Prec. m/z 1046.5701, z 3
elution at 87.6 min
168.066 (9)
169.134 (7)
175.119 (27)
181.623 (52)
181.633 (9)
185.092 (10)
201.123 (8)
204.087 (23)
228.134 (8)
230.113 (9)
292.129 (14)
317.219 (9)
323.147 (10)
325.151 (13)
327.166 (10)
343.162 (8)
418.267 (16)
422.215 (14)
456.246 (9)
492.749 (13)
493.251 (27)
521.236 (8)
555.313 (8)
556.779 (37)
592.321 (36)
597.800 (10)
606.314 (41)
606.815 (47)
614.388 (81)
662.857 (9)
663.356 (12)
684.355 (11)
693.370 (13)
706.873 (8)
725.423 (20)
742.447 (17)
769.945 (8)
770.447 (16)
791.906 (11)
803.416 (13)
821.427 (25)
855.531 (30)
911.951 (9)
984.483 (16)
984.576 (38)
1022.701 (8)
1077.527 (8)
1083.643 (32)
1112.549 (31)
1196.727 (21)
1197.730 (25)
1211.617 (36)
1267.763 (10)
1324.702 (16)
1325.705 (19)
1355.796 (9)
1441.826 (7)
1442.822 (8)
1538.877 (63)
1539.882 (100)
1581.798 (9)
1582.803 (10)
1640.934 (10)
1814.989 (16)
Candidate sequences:
- NAHVAVTQYQVLSSTPSSALVELQPVTGIK - very strong, 99%
Modified residues: none
Precursor mass error: +3.7 ppm
Backbone bonds with an ion: 21 of 29
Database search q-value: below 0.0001
Source protein: Pseudouridylate synthase RPUSD4, mitochondrial (Rpusd4, G3HFJ7)
Position in protein: 239-268
Measured neutral mass: 3136.688 Da
Assignments:
  1539.88 y15 iso1
  614.39 y6
  1538.88 y15
  606.82 b11^2 iso1
  606.31 b11^2
  984.58 y9
  556.78 b10^2
  592.32 b6
  1211.62 b11
  1083.64 y10
  1112.55 b10
  855.53 y8
  493.25 b5
  821.43 b8
  1197.73 y11 iso1
  1196.73 y11
  725.42 y7-17
  1325.71 b12 iso1
  742.45 y7
  418.27 y4
  984.48 b9
  1324.70 b12
  422.22 b4
  292.13 int(QY)
  803.42 b8-18
  492.75 b9^2
  693.37 b7
  663.36 b12^2 iso1
  1582.80 b15-18 iso1
  323.15 b3
  185.09 int(PS)
  1267.76 y12
  597.80 b11-17^2
  317.22 y3
  456.25 int(PSSAL)
  662.86 b12^2
  230.11 int(TQ)
  1581.80 b15-18
  555.31 int(PSSALV)
  769.95 y15^2
  1442.82 y14 iso1
  343.16 int(PSSA)
  201.12 y4-17^2
  228.13 int(QV)
  521.24 int(TQYQ)
  1441.83 y14

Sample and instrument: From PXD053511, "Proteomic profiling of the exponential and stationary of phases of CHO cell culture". The sample was obtained from Cricetulus griseus. Recorded for this sample: strain: CHO-K1GS (non-antibody producing); material: cell pellet; medium: CD FortiCHO with 4 mM L-glutamine; treatment: cycloheximide before harvest; dose: 100 µg/ml for 5 min; time: 96 h (exponential phase). Digestion: trypsin. Precursors were fragmented using HCD; instrument: Orbitrap Eclipse.